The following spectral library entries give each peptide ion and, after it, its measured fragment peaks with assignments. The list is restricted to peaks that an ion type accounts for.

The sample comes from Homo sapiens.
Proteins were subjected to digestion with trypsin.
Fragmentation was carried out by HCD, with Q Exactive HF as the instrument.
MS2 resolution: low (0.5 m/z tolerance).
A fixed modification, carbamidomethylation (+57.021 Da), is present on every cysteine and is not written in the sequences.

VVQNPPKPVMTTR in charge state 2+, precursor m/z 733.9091
171.1  273 a2 | 175.2  161 y1 | 199.1  106 b2 | 327.2  151 b3 | 465.3  108 y8^2+ |
514.0  600 y9^2+ | 635.2  125 y11^2+ | 704.4  506 y6 | 705.3  150 y6 isotope | 929.6  550 y8 |
930.6  215 y8 isotope | 1026.5  999 y9 | 1027.5  245 y9 isotope | 1140.7  335 y10 | 1141.7  102 y10 isotope
Conf.: near certain

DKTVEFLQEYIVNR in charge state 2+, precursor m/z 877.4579
136.1  291 immonium Y | 175.2  551 y1 | 226.2  506 b2-H2O | 244.1  472 b2 | 289.3  263 y2 |
327.1  369 b3-H2O | 345.3  275 b3 | 388.2  252 y3 | 461.3  259 y7^2+ | 664.4  481 y5 |
793.5  338 y6 | 921.4  541 y7 | 1034.6  609 y8 | 1181.5  999 y9 | 1310.6  890 y10 |
1409.6  503 y11 | 1510.8  305 y12
Conf.: near certain

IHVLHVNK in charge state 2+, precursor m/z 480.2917
129.1  393 y1-H2O | 147.2  182 y1 | 223.2  281 a2 | 251.1  650 b2 | 261.1  247 y2 |
332.2  88 b3-H2O | 350.3  999 b3 | 351.1  264 b3 isotope | 360.1  245 y3 | 423.7  470 y7^2+ |
497.3  251 y4 | 610.4  220 y5 | 709.4  366 y6 | 710.5  107 y6 isotope
Conf.: near certain